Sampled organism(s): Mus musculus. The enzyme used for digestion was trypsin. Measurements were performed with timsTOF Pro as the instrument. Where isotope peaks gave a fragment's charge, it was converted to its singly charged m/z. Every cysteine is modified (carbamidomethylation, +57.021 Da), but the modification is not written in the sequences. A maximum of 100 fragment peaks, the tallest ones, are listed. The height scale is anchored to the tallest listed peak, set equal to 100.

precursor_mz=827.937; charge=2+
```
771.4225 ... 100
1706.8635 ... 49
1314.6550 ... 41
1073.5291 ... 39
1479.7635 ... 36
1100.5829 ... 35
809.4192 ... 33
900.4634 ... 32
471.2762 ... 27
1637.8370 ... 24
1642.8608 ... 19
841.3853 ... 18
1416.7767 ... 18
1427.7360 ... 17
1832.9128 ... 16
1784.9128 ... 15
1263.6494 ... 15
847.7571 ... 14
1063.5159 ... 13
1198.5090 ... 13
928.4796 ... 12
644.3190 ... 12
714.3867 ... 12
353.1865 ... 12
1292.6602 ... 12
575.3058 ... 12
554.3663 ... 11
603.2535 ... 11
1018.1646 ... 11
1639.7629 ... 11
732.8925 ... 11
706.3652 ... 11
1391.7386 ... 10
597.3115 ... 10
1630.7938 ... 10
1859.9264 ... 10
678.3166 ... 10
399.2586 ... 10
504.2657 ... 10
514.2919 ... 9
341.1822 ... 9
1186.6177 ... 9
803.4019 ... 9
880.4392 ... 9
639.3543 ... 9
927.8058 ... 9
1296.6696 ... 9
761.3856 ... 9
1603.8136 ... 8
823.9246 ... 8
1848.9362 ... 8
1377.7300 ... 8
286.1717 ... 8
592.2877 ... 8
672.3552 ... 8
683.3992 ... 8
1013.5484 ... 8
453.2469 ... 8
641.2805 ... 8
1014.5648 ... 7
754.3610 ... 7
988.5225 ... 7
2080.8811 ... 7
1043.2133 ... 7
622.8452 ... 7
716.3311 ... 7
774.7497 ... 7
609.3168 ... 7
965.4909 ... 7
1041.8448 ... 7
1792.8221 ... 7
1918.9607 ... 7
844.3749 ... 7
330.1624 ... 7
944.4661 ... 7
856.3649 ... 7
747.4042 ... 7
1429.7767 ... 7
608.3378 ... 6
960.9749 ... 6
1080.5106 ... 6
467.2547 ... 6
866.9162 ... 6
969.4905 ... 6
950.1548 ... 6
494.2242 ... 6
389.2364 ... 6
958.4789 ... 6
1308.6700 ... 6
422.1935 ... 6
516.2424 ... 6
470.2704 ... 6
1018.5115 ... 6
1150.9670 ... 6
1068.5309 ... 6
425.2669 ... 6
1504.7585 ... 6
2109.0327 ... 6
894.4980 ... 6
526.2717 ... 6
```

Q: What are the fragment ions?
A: 471.2762 [y4], 608.3378 [y5 +H], 809.4192 [y7 +SN], 1073.5291 [y9 +TY], 1186.6177 [y10 +L], 1314.6550 [y12 +GA], 1427.7360 [y13 +I], 714.3867 [y13^2], 683.3992 [b7], 1296.6696 [y12-18], 1263.6494 [b12-18]

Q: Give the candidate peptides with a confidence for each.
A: VQIGALTYSNHPEIL, 0.99

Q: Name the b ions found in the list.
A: b7.

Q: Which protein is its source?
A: Collagen alpha-5(VI) chain (Col6a5, A6H584), residues 883 to 897.

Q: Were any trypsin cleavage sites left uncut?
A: Missed cleavages: none.